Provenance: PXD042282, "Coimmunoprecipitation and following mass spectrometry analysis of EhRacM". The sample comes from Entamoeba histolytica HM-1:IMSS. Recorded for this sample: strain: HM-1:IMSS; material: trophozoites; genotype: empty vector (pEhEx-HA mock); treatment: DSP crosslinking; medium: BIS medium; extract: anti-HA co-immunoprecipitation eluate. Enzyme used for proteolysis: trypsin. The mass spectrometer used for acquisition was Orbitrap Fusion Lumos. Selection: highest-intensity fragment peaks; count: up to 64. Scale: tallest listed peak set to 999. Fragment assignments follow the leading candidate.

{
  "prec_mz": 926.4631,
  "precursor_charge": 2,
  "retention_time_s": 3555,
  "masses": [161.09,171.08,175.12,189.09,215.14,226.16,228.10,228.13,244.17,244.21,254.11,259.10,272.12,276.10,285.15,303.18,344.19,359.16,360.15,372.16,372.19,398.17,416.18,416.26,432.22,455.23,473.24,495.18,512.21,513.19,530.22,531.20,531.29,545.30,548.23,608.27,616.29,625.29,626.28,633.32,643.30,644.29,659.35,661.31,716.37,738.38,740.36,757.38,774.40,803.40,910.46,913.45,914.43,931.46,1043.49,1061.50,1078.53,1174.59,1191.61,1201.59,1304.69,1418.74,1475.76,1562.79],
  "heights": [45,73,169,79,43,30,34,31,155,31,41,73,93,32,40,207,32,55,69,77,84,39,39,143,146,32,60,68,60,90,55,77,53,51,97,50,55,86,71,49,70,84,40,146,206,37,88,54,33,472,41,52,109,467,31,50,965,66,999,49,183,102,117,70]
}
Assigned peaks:
* 175.12 = y1
* 303.18 = y2
* 432.22 = y3
* 545.30 = y4
* 659.35 = y5
* 716.37 = y6
* 803.40 = y7
* 931.46 = y8
* 1078.53 = y9
* 1191.61 = y10
* 1304.69 = y11
* 1418.74 = y12
* 1475.76 = y13
* 738.38 = y13(2+)
* 1562.79 = y14
* 189.09 = b2
* 548.23 = b6
* 661.31 = b7
* 774.40 = b8
* 913.45 = y8-18
* 914.43 = y8-17
* 1061.50 = y9-17
* 1174.59 = y10-17
* 171.08 = b2-18
* 272.12 = b3-18
* 359.16 = b4-18
* 416.18 = b5-18
* 530.22 = b6-18
* 531.20 = b6-17
* 643.30 = b7-18
* 644.29 = b7-17
* 161.09 = a2
* 633.32 = a7
* 228.13 = internal NI
* 259.10 = internal SGN
* 285.15 = internal GNI
* 360.15 = internal TSGN
* 372.19 = internal SGNI
Plausible peptides:
  STTSGNILFQSGNIEQR: 0.99
PTMs: none; Elemental formula: C77H126N24O29; Calculated monoisotopic mass: 1850.9123 Da; Intensity explained: 79%; Precursor neutral mass: 1850.912 Da